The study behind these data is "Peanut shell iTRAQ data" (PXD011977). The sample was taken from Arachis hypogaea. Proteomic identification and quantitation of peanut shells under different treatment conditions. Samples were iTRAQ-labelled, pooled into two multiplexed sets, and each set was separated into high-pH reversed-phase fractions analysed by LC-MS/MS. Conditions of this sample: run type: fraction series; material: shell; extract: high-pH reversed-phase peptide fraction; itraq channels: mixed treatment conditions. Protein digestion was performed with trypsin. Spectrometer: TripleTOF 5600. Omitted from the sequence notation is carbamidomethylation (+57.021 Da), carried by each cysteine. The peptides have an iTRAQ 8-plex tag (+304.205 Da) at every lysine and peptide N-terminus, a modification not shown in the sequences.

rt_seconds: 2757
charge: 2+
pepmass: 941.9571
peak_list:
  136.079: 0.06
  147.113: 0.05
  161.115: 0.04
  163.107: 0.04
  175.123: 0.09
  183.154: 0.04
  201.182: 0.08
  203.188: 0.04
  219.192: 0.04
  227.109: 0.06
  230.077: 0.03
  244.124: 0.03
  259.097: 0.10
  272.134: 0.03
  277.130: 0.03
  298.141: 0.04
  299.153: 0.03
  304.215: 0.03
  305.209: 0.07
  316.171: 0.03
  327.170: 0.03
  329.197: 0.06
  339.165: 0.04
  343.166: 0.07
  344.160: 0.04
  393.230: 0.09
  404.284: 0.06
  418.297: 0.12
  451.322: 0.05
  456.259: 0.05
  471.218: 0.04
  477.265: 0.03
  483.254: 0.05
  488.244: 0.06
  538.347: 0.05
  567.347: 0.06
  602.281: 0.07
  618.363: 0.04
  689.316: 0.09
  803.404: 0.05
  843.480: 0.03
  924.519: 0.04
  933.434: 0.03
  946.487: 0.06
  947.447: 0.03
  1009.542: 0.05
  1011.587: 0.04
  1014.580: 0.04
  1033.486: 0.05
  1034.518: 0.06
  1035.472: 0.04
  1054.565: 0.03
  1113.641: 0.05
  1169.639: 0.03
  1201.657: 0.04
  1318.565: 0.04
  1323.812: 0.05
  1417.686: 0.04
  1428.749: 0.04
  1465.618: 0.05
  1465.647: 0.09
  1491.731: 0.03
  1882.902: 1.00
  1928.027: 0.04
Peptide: LFNQFEEYDFAR
Posterior probability: 90%
Modified residues: only the fixed ones; Elemental formula: C81[13C]7H123N20[15N]O25; Monoisotopic mass: 1881.9204 Da; Error: -11.0 ppm; Intensity explained: 8%; Backbone bonds with an ion: 3 of 11; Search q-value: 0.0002; Neutral mass: 1881.900 Da; Order not shown by the fragments: N3-D9, F10-R12
Matched peaks: 418.297 is b1 | 393.230 is y3 | 1465.647 is y11 | 1318.565 is y10